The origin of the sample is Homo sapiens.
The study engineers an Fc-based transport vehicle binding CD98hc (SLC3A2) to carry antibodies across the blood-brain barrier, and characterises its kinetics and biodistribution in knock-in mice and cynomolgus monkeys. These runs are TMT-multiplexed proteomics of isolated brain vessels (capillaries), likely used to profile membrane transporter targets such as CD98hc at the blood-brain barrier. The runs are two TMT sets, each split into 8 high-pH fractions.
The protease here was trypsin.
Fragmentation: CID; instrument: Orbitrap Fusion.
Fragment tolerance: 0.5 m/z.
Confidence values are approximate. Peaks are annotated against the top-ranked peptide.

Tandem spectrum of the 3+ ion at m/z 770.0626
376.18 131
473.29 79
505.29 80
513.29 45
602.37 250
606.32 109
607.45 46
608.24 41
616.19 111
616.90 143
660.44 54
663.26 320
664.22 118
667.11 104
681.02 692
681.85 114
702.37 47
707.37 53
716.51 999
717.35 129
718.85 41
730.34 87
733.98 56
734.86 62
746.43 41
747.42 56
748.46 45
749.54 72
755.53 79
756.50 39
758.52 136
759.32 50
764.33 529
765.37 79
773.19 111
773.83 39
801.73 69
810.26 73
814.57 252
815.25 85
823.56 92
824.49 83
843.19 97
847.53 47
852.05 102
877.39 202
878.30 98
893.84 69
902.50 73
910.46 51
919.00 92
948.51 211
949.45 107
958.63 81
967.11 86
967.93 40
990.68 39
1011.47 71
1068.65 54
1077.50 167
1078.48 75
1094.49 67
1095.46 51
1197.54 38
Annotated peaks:
y1: 376.18
y2: 505.29
y3: 606.32
y4: 663.26
y5: 764.33
y7: 948.51
y8: 1077.50
b3: 513.29
b4: 660.44
b8: 1094.49
b9^2: 616.19
b10^2: 681.02
b12^2: 773.19
b13^2: 823.56
b14^2: 852.05
b15^2: 902.50
b16^2: 967.11
y5-18: 746.43
y5-17: 747.42
y9-17: 1197.54
b13-18^2: 814.57
y11^2 or b11^2: 716.51
y6 or b6: 877.39
y3+i: 607.45
y4+i: 664.22
y5+i: 765.37
y7+i: 949.45
y8+i: 1078.48
b8+i: 1095.46
Assignment: [TMT6plex]-VALFC[Carbamidomethyl]GC[Carbamidomethyl]GHEALTGTEK[TMT6plex]
Match confidence: 0.99
Next best: n/a
Modified residues: a TMT 6/10/11-plex tag on the N-terminus, carbamidomethylation on C5, carbamidomethylation on C7 and a TMT 6/10/11-plex tag on K17
Share of listed intensity explained: 65%
From protein: Myelin proteolipid protein (PLP1, P60201)
Position in protein: 29-45
Neutral mass: 2307.166 Da
Order taken from the database: V1-L3, C5-G8, A11-L12